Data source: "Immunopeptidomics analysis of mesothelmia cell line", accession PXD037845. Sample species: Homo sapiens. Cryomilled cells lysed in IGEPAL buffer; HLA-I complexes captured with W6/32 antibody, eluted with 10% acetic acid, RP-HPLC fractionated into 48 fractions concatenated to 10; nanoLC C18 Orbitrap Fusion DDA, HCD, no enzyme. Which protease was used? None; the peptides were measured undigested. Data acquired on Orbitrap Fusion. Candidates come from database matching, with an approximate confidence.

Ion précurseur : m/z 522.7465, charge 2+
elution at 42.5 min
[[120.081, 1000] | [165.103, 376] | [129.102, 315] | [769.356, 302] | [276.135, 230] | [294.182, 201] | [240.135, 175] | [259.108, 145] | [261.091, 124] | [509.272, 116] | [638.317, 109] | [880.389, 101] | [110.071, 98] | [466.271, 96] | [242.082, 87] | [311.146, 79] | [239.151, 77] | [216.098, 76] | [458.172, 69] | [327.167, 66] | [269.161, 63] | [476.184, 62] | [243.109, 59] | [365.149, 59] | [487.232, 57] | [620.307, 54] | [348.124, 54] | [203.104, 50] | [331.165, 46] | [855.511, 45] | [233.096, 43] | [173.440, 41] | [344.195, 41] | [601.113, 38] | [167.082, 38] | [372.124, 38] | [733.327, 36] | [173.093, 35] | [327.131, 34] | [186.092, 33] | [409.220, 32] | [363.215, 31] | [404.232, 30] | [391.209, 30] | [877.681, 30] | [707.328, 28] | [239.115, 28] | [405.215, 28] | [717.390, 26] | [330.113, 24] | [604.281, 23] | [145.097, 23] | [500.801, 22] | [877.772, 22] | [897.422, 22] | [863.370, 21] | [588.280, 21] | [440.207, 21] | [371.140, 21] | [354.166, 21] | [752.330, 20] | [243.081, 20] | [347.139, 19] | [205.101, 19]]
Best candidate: FQMESQKF (confidence 0.99)
Modified residues: none
Elemental formula: C47H69N11O14S
Calculated monoisotopic mass: 1043.4746 Da
Cleavages seen: 6 of 7
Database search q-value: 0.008
Protein's organism: Homo sapiens
Neutral mass: 1043.478 Da
Order taken from the database: S5-Q6
Ions assigned:
* 294.182 = y2
* 509.272 = y4
* 638.317 = y5
* 769.356 = y6
* 897.422 = y7
* 276.135 = b2
* 440.207 = b7^2+
* 404.232 = y3-H2O
* 405.215 = y3-NH3
* 620.307 = y5-H2O
* 311.146 = y5-NH3^2+
* 752.330 = y6-NH3
* 880.389 = y7-NH3
* 259.108 = b2-NH3
* 216.098 = internal SQ
* 233.096 = internal ME-CO
* 243.081 = internal ME-H2O
* 261.091 = internal ME
* 330.113 = internal MES-H2O
* 344.195 = internal SQK
* 348.124 = internal MES
* 476.184 = internal QMES
* 120.081 = imm(F)